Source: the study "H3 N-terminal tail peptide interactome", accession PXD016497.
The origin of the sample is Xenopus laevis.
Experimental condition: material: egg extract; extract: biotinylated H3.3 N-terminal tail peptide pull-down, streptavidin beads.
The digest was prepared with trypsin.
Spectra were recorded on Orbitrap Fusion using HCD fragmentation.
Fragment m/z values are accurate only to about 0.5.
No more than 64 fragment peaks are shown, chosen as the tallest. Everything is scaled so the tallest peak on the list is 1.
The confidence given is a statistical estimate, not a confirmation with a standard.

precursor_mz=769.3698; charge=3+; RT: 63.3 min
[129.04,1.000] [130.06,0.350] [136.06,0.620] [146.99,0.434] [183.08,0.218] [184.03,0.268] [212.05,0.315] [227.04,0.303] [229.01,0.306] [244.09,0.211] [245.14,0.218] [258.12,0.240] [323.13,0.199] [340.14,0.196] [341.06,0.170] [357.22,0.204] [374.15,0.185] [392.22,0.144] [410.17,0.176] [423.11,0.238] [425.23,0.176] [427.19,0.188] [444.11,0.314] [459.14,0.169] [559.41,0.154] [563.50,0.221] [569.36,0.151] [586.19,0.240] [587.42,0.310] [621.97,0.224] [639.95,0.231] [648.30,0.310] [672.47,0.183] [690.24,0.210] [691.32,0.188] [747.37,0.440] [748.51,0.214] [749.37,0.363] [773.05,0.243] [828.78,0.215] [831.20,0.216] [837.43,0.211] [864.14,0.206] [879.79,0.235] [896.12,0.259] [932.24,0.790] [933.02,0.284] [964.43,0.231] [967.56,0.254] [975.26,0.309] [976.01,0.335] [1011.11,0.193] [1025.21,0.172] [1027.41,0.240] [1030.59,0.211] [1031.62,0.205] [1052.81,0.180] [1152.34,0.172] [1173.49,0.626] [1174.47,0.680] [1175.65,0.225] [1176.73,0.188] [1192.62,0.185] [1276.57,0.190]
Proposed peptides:
1. NNQSPEFSTKPIVDYYFEK, secure
Molecular formula: C106H152N24O34
Intensity explained: 39%
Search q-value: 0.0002
From protein: Copine-3 (cpne1.S, Q6INK1)
Protein positions: 52-70
Species: Xenopus laevis
Precursor neutral mass: 2305.088 Da
Stretches of unproven order: P5-K10, P11-I12, V13-D14, F17-E18
Explained peaks:
146.99	y1+
423.11	y3+
586.19	y4+
749.37	y5+
1173.49	y9+
587.42	y9++
932.24	y15++
975.26	y16++
229.01	b2+
357.22	b3+
444.11	b4+
672.47	b12++
129.04	y1-H2O+
258.12	y2-H2O+
1030.59	y17-H2O++
340.14	b3-NH3+
212.05	y3++ or b2-NH3+
136.06	imm Y